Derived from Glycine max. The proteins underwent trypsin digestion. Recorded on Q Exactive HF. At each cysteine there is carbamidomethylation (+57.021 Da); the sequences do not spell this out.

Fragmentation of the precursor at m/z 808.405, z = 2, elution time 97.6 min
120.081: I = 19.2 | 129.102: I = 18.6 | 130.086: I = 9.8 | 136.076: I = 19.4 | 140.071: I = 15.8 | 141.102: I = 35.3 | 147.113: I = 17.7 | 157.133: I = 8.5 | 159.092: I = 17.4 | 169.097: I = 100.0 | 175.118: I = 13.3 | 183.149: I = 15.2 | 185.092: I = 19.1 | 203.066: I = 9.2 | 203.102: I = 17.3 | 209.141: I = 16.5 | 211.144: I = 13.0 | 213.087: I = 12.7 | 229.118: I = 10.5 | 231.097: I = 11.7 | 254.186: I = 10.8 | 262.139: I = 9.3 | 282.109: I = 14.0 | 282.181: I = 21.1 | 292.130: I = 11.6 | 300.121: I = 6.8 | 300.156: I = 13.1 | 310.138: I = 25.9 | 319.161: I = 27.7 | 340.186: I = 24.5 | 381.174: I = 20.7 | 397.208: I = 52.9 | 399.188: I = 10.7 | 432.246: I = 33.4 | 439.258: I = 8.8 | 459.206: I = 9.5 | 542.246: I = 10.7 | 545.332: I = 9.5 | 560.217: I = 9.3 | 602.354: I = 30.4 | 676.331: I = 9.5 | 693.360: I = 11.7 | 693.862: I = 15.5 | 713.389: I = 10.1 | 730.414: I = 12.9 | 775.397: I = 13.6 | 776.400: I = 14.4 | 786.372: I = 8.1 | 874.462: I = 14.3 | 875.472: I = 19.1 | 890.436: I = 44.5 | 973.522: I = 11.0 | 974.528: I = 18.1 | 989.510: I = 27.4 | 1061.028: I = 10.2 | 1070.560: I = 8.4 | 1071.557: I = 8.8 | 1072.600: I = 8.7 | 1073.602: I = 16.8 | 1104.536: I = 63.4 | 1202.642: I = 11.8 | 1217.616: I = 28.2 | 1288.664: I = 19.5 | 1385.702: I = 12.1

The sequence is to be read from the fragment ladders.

The precursor is at m/z 808.405, its charge is 2+, and its neutral mass is 1614.795 Da.

y series (read from the C-terminus; start 19.018, water plus a proton):
y1 147.113: +128.095 = K
y2 262.139: +115.026 = D
y3 319.161: +57.022 = G
y4 432.246: +113.085 = L/I
y5 545.332: +113.086 = L/I
y6 602.354: +57.022 = G
y7 730.414: +128.060 = Q
y8 890.436: +160.022 = C(+57.02)
y9 989.510: +99.074 = V
y10 1104.536: +115.026 = D
y11 1217.616: +113.080 = L/I
y12 1288.664: +71.048 = A
y13 1385.702: +97.038 = P
Beyond the last y ion, up to the whole peptide (MH+): 230.10 = perhaps E + T, or M + V (order unknown)

b ions read from the N-terminal end; the starting point is a proton (1.007):
b2 231.097: +230.090 = perhaps E + T, or M + V (order unknown)
b4 399.188: +168.091 = perhaps A + P (order unknown)

What the steps support is [230.090]PALDVCQGLLGDK; they leave the rest open. Each L may be isoleucine.

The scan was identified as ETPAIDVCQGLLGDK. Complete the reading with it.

- ET: calculated 230.090, observed 230.090
Its calculated mass is 1614.792 Da, and the precursor gives 1614.795.

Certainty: 99%
Annotation: 147.113 (y1), 262.139 (y2), 319.161 (y3), 432.246 (y4), 545.332 (y5), 602.354 (y6), 730.414 (y7), 890.436 (y8), 989.510 (y9), 1104.536 (y10), 1217.616 (y11), 1288.664 (y12), 1385.702 (y13), 693.360 (y13++), 231.097 (b2), 399.188 (b4), 129.102 (y1-H2O), 130.086 (y1-NH3), 713.389 (y7-NH3), 213.087 (b2-H2O), 310.138 (b3-H2O), 381.174 (b4-H2O), 203.102 (a2), 300.156 (a3), 141.102 (int(PA-CO)), 169.097 (int(PA)), 229.118 (int(ID)), 282.181 (int(PAI)), 397.208 (int(PAID)), 459.206 (int(CQGL)), 693.862 (y13++ iso1)
Likely co-fragmented peptide: DSPLEVVVVNDSGGVK (2+), giving 203.066 (b2), 300.121 (b3), 542.246 (b5), 775.397 (y8), 874.462 (y9), 1072.600 (y11)